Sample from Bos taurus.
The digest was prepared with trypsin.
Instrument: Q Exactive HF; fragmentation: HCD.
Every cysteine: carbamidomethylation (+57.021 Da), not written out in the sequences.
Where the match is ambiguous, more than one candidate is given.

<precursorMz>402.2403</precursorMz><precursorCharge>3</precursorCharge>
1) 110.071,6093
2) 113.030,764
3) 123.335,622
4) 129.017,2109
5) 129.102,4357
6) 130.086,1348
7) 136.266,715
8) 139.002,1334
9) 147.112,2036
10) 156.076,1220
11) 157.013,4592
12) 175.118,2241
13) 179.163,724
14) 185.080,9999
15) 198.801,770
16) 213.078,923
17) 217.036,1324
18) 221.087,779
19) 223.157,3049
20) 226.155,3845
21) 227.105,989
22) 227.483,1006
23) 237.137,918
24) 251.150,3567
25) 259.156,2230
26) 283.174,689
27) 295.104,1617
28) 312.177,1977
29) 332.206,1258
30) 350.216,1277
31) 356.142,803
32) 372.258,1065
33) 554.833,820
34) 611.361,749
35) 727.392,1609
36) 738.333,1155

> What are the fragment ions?
  110.071 H immonium
  129.102 y1-H2O
  251.150 b2
  223.157 a2
  147.112 y1
  727.392 y6
  130.086 y1-NH3
  350.216 b3
  332.206 b3-H2O
  372.258 y3
  356.142 internal PEE

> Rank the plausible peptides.
HLVKPEEPKK
Conf.: 98%
Other contenders: none close

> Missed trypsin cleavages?
Count: 1. Location: after K9.